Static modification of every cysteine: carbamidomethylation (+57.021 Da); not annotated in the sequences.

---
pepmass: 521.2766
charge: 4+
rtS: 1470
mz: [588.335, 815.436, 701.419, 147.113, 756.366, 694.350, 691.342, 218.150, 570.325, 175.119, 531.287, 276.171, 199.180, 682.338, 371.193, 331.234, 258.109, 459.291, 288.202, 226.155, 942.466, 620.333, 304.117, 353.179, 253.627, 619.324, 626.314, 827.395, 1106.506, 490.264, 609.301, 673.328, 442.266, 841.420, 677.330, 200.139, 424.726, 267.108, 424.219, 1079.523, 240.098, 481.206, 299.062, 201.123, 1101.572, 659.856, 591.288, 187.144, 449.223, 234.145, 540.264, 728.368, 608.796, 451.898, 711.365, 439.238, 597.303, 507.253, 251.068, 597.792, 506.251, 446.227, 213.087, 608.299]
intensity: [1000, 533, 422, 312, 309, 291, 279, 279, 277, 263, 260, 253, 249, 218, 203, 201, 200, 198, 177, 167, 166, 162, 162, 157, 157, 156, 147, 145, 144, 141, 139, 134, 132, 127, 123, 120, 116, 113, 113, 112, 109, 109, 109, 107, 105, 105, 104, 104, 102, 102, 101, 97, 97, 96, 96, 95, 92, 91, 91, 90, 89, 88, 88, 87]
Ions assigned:
  147.11 y(1)
  218.15 y(2)
  331.23 y(3)
  459.29 y(4)
  588.34 y(5)
  701.42 y(6)
  1101.57 y(10)
  276.17 b(2)
  490.26 b(4)
  756.37 b(6)
  597.30 b(10)^2
  691.34 b(12)^2
  200.14 y(2)-18
  201.12 y(2)-17
  442.27 y(4)-17
  570.33 y(5)-18
  682.34 b(12)-18^2
  728.37 a(6)
  371.19 int(IEQ)
  481.21 int(VDEH)
  626.31 int(PKPDST)
Plausible peptides: {"FKVDEHPKPDSTIEQLAK": 0.99}
Modified residues: none; Chemical formula: C93H148N24O30; Monoisotopic mass: 2081.0793 Da; Mass error: -1.0 ppm; Explained intensity: 45%; Termini: one end was not made by the enzyme

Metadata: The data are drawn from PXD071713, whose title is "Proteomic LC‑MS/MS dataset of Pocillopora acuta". The sample originates from Pocillopora acuta. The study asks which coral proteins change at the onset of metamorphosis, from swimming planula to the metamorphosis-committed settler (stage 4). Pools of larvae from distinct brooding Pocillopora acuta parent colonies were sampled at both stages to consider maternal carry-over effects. Conditions of this sample: material: whole larvae (pool of 10); time: stage 4 settler. The proteins underwent trypsin digestion. Precursors were fragmented using HCD; instrument: Q Exactive HF.